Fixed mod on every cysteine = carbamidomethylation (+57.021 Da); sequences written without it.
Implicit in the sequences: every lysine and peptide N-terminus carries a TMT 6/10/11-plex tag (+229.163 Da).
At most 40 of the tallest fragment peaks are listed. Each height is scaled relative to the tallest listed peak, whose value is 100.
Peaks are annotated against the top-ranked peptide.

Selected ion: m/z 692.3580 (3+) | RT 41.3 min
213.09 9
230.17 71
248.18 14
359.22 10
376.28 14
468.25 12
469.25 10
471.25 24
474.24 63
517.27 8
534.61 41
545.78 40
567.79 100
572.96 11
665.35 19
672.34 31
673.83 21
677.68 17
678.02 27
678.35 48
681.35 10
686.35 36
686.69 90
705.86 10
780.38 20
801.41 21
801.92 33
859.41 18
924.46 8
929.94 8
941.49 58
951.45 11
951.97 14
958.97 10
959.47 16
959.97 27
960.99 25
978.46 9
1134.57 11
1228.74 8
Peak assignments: 376.28 y1 +K, 665.35 y3 +EC, 780.38 y4 +D, 517.27 y6^2 +PR, 1134.57 y7 +T, 567.79 y7^2, 673.83 y9^2 +PD, 801.41 y11^2 +VR, 534.61 y11^3, 572.96 y12^3 +D, 359.22 b1 +E, 474.24 b2 +D, 941.49 b6, 471.25 b6^2, 705.86 b10^2, 924.46 b6-NH3, 686.35 precursor-H2O^3, 686.69 precursor-NH3^3, 213.09 internal PD, 468.25 internal DVRP, 230.17 cleaved tag
Best hit: EDVRPDTPRDECK
Certainty: 99%
Molecular formula: C80[13C]8H145N23[15N]2O30S
Calculated mass: 2074.0519 Da
Error: +0.1 ppm
Share of listed intensity explained: 64%
Bond coverage: 8 of 12
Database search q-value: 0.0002
Precursor neutral mass: 2074.052 Da
Order taken from the database: V3-R4, P5-D6, P8-R9, E11-C12

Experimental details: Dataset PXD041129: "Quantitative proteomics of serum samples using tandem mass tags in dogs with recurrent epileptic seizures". Organism: Canis lupus. Sample details: material: serum. Digestion was done with trypsin. The peptides were measured on Q Exactive.